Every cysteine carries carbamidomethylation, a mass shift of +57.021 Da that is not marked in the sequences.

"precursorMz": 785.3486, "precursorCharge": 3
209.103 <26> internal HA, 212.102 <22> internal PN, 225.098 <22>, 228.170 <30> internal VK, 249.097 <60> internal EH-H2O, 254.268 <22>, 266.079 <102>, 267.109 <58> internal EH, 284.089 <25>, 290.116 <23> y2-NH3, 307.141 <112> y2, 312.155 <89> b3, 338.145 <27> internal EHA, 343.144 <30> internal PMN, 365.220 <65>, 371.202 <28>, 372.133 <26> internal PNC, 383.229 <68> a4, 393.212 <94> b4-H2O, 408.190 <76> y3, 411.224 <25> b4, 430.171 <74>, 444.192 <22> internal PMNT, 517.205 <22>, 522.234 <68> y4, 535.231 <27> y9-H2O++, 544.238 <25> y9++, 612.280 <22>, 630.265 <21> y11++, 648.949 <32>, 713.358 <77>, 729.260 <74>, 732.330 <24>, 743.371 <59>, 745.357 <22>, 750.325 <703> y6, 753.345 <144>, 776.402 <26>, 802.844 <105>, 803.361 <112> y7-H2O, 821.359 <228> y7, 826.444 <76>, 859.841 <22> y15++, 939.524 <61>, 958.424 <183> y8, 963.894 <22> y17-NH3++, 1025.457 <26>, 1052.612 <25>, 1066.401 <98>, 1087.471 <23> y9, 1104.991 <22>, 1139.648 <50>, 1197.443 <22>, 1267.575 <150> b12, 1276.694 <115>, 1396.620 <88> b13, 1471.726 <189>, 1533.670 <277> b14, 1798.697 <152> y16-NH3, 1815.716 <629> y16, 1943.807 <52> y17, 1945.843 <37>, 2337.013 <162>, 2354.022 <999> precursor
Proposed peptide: (pyro)-QISVKPNCANGDEHAPMNTCK
Match probability: 99%
Molecular formula: C95H152N30O34S3
Precursor error: -0.4 ppm
Share of listed intensity explained: 71%
Bond coverage: 12 of 20
From protein: Uncharacterized protein (NEMVEDRAFT_v1g247512, A7SUN8)
Protein positions: 335-355
Species: Nematostella vectensis
Precursor neutral mass: 2353.024 Da
Order not fixed by the main ion series: Q1-S3, N7-N10, G11-D12, P16-M17, C20-K21

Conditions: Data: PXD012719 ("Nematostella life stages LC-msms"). Sample source (organism): Nematostella vectensis. Proteins were proteolysed with trypsin. The measurements were made on Q Exactive. Fragment m/z values are singly charged equivalents where a charge could be assigned, and as recorded otherwise.